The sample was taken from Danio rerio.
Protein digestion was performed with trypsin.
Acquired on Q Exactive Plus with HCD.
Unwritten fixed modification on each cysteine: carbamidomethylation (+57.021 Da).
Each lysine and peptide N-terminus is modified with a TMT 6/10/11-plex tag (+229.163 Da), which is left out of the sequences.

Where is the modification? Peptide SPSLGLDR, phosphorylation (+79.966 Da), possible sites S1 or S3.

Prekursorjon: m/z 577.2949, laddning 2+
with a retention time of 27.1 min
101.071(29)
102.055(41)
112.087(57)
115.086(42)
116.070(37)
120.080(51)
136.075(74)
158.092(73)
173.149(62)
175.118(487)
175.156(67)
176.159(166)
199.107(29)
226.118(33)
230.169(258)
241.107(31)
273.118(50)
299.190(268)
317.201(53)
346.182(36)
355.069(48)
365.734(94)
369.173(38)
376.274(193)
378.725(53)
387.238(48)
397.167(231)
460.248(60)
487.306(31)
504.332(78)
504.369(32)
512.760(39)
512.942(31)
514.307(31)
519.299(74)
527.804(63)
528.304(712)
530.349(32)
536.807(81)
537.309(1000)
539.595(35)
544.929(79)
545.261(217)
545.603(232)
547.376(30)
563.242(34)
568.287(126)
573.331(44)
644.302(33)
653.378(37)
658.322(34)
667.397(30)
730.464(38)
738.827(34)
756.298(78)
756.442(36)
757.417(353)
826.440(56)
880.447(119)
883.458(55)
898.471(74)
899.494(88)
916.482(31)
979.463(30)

b1+ at 397.167 and y7+ at 757.417: consistent with S1, not with S3. Result: site S1, S[+79.9663]PSLGLDR.

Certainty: secure, 99%
Peak annotations: 528.30: precursor-H3PO4++, 175.12: y1+, 757.42: y7+, 230.17: tag ion, 397.17: b1+, 568.29: precursor-H2O++, 158.09: y1-NH3+, 460.25: y4+, 112.09: Imm-R-NH3, 273.12: y2-NH3+, 573.33: y5+, 369.17: a1+, 653.38: b5-H3PO4+, 563.24: b3-H2O+, 979.46: b7+